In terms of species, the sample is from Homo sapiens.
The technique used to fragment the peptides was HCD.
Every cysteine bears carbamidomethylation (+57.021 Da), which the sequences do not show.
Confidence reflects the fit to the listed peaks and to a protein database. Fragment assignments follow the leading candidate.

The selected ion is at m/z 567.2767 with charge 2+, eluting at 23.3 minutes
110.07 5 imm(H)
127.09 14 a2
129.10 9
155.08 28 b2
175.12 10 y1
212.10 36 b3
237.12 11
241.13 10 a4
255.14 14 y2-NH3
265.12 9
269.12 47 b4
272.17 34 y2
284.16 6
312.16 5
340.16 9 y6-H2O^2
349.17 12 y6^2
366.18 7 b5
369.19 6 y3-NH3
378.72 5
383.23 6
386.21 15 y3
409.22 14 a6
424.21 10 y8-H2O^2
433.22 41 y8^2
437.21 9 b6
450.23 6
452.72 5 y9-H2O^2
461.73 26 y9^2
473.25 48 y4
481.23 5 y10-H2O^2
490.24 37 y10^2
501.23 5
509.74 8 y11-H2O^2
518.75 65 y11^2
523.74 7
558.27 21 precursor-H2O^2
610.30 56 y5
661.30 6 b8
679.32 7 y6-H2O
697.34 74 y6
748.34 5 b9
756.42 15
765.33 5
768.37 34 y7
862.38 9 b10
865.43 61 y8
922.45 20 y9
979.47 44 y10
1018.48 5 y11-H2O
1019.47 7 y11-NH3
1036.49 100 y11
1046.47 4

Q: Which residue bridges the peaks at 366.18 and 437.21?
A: The observed gap, 71.03, agrees with the residue mass of alanine (A), 71.04.

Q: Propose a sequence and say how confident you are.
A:
  PGGGPASHSNPR - 99%

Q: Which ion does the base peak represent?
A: Ion y11 is the peak at m/z 1036.49: the last 11 residues (GGGPASHSNPR), charge 1+.

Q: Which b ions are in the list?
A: b2, b3, b4, b5, b6, b8, b9 and b10.

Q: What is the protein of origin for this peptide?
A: Centrosomal protein of 41 kDa (CEP41, Q9BYV8), residues 349 to 360.